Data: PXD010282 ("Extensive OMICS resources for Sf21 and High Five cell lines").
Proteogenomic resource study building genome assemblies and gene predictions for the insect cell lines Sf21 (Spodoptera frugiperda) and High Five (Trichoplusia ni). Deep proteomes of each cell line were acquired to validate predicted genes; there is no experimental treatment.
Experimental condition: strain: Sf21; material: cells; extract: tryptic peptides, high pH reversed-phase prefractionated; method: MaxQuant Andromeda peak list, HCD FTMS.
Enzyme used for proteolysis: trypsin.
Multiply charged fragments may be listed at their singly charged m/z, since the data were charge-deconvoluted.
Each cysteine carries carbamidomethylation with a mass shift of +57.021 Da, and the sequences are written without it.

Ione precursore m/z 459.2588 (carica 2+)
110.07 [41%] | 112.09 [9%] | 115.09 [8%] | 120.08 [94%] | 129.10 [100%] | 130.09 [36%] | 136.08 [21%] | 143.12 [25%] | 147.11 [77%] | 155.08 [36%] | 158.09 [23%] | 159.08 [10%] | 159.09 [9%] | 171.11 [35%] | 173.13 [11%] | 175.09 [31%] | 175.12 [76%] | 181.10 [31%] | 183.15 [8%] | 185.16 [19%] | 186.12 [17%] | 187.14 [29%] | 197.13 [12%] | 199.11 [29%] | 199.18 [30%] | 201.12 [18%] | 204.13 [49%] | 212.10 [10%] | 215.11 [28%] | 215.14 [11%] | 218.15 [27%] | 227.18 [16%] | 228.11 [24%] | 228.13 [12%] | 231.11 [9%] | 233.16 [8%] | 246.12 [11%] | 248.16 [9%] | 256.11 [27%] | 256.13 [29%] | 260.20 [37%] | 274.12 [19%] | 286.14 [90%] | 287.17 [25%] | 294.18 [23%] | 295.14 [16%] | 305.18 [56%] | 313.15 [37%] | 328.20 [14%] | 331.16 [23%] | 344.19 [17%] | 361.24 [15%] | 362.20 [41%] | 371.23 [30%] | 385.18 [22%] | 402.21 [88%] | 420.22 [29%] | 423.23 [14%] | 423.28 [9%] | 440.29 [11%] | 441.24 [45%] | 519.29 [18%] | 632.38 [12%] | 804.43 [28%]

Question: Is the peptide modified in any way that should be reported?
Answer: Yes: oxidation on W6.

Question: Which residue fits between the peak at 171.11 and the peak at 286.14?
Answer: Difference 115.03, in line with aspartate (D) (residue mass 115.03).

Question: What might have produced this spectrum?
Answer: {"LGDLVW(ox)AK": "good"}

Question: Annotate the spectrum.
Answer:
| m/z | ion |
|---|---|
| 129.10 | y1-H2O |
| 130.09 | y1-NH3 |
| 143.12 | a2 |
| 147.11 | y1 |
| 159.09 | immonium W |
| 171.11 | b2 |
| 201.12 | y2-NH3 |
| 218.15 | y2 |
| 286.14 | b3 |
| 402.21 | y3-H2O |
| 420.22 | y3 |
| 519.29 | y4 |
| 632.38 | y5 |
| 804.43 | y7 |